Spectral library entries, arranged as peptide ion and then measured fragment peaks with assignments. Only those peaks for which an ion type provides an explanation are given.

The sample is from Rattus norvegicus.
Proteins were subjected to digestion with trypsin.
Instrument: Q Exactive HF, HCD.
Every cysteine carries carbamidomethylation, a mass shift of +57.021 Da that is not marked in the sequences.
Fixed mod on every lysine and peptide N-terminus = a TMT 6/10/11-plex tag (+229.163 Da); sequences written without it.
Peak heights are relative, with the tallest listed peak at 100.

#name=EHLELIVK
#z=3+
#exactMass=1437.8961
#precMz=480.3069
#m/z (Th)|I|label
102.055|5|imm E
110.072|100|imm H
215.138|3|LE-CO internal
230.170|16|cleaved tag
243.134|5|LE internal
248.640|5|b2++
305.182|8|b3++
359.212|6|b1+
369.703|44|b4++
376.276|46|y1+
426.245|18|b5++
468.277|5|a2+
475.345|52|y2+
496.272|37|b2+
588.430|17|y3+
609.358|7|b3+
701.517|10|y4+
738.399|16|b4+
851.481|7|b5+
$$$$
Match confidence: 0.99

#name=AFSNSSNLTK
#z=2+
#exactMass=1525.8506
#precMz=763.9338
#m/z (Th)|I|label
230.171|100|cleaved tag
273.213|13|a1+
301.208|44|b1+
376.276|53|y1+
420.281|8|a2+
448.276|28|b2+
477.325|28|y2+
535.311|13|b3+
590.409|9|y3+
649.356|13|b4+
704.453|10|y4+
736.392|16|b5+
754.937|33|precursor-H2O++
755.427|60|precursor-NH3++
791.484|13|y5+
823.418|6|b6+
878.518|11|y6+
937.455|15|b7+
992.563|10|y7+
1050.556|15|b8+
1079.592|19|y8+
1151.599|11|b9+
1226.654|20|y9+
$$$$
Match confidence: 0.99

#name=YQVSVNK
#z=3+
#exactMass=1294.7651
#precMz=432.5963
#m/z (Th)|I|label
101.071|6|imm Q
136.076|4|imm Y
159.113|15|VS-CO internal
169.098|4|VS-H2O internal
187.108|6|VS internal
230.171|39|cleaved tag
365.241|4|a1+
376.276|40|y1+
393.233|20|b1+
473.295|13|y2-NH3+
490.320|100|y2+
493.301|6|a2+
521.293|80|b2+
589.390|34|y3+
592.367|8|a3+
620.360|31|b3+
676.422|15|y4+
689.380|25|b4-H2O+
707.392|30|b4+
$$$$
Match confidence: 0.99

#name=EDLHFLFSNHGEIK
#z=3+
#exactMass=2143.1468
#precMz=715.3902
#m/z (Th)|I|label
102.055|30|imm E
110.072|72|imm H
120.081|31|imm F
230.170|75|cleaved tag
331.217|16|a1+
362.695|53|b4++
376.276|74|y1+
406.745|39|y5++
436.230|53|b5++
474.240|35|b2+
489.360|45|y2+
492.773|25|b6++
580.816|15|y8++
587.325|24|b3+
618.406|25|y3+
675.425|100|y4+
709.390|16|precursor-H2O+++
709.717|61|precursor-NH3+++
724.383|36|b4+
812.488|23|y5+
828.400|18|b12++
871.453|26|b5+
984.532|23|b6+
1013.565|17|y7+
$$$$
Match confidence: 0.99

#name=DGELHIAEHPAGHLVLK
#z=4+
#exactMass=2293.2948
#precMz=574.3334
#m/z (Th)|I|label
110.072|100|imm H
230.171|48|cleaved tag
345.195|7|b1+
376.276|54|y1+
391.205|16|b5++
489.362|22|y2+
531.257|8|b3+
588.433|16|y3+
616.327|12|b9++
644.349|15|b4+
797.394|8|b13++
$$$$
Match confidence: 0.99